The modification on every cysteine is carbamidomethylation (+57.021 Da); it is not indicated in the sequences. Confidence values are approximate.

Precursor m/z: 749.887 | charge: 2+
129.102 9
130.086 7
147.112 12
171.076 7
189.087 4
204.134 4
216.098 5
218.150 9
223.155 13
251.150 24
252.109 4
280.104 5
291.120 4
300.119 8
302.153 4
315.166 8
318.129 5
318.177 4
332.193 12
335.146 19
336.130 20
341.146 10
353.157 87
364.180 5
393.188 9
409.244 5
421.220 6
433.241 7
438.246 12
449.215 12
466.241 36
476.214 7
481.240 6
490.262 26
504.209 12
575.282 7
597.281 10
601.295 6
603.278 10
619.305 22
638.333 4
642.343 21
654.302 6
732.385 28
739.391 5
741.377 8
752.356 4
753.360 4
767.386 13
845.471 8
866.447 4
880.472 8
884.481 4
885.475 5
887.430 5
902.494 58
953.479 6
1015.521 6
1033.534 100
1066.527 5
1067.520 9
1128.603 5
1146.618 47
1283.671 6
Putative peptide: TNHLMGLLEGTNAK (confident)
Share of listed intensity explained: 82%
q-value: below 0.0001
Order taken from the database: T1-N2
Fragment assignments:
* 129.102 = y1-H2O
* 130.086 = y1-NH3
* 147.112 = y1
* 216.098 = b2
* 218.150 = y2
* 223.155 = int(HL-CO)
* 251.150 = int(HL)
* 252.109 = int(NH)
* 302.153 = int(LMG)
* 315.166 = y3-NH3
* 332.193 = y3
* 335.146 = b3-H2O
* 336.130 = b3-NH3
* 353.157 = b3
* 433.241 = y4
* 438.246 = a4
* 449.215 = b4-NH3
* 466.241 = b4
* 490.262 = y5
* 597.281 = b5
* 601.295 = y6-H2O
* 619.305 = y6
* 642.343 = y12^2+
* 654.302 = b6
* 732.385 = y7
* 739.391 = a7
* 741.377 = precursor-NH3^2+
* 767.386 = b7
* 845.471 = y8
* 880.472 = b8
* 884.481 = y9-H2O
* 885.475 = y9-NH3
* 902.494 = y9
* 1015.521 = y10-H2O
* 1033.534 = y10
* 1066.527 = b10
* 1128.603 = y11-H2O
* 1146.618 = y11
* 1283.671 = y12
Probable co-eluting peptide: TSELNSLDGVYNGK/2 at m/z 748.86, with b2 189.087, y2 204.134, b3 318.129, y3 318.177, y4 481.240, y7 752.356

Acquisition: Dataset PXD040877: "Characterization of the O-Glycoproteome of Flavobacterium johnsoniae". Species of origin: Flavobacterium johnsoniae UW101. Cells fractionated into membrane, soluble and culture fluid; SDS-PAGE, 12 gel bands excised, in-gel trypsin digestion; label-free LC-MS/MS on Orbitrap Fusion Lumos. Conditions of this sample: strain: UW101; extract: SDS-PAGE gel bands, trypsin digest. Protein cleavage by trypsin. Which instrument? Orbitrap Fusion Lumos.